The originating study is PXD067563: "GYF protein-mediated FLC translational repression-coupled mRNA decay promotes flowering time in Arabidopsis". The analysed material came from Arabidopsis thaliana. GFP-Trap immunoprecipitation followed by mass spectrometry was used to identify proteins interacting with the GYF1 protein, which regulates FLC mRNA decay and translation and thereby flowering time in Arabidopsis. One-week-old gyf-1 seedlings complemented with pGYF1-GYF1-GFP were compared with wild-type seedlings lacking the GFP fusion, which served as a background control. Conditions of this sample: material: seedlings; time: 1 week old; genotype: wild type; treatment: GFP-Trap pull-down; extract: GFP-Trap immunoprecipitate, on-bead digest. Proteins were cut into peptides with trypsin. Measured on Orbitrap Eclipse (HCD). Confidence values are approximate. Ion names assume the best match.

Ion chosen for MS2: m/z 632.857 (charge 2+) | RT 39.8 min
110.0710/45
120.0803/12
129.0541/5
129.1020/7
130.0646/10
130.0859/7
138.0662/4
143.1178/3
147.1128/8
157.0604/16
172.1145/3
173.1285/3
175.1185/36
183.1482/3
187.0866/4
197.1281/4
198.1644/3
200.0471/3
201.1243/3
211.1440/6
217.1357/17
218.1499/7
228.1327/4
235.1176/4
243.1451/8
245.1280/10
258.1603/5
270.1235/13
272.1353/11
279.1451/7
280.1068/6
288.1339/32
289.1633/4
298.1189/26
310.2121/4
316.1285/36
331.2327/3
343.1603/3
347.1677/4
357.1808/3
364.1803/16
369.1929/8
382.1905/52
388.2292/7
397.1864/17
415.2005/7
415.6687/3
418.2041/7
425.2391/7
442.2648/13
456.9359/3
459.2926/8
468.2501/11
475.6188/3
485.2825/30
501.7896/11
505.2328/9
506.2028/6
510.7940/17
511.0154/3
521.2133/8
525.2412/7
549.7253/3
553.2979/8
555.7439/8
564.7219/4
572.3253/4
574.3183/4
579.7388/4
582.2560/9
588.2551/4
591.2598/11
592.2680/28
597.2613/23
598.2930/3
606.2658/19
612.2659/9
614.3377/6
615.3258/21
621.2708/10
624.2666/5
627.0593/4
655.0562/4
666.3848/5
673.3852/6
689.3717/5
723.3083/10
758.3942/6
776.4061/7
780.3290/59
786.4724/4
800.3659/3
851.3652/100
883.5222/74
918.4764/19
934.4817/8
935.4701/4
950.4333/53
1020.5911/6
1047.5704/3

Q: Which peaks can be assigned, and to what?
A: 883.5222 -> y8, 382.1905 -> b3, 110.0710 -> H immonium, 510.7940 -> y9^2+, 217.1357 -> a2, 364.1803 -> b3-H2O, 442.2648 -> y8^2+, 501.7896 -> y9-H2O^2+, 245.1280 -> b2, 553.2979 -> internal PIVDQ, 147.1128 -> y1, 934.4817 -> b8, 459.2926 -> y4, 218.1499 -> y2, 279.1451 -> y5-NH3^2+, 130.0859 -> y1-NH3, 425.2391 -> internal PIVD, 129.1020 -> y1-H2O, 673.3852 -> y6, 1020.5911 -> y9, 666.3848 -> internal PIVDQL, 786.4724 -> y7, 574.3183 -> y5, 310.2121 -> internal PIV, 331.2327 -> y3, 1047.5704 -> b9, 201.1243 -> y2-NH3, 343.1603 -> internal VDQ

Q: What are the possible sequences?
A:
1) MIHPIVDQLAK	99%

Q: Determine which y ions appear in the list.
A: y1, y2, y3, y4, y5, y6, y7, y8 and y9.

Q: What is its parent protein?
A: Thioredoxin M4, chloroplastic (At3g15360, Q9SEU6), residues 121 to 131 (not unique: other genes encoding it, 1).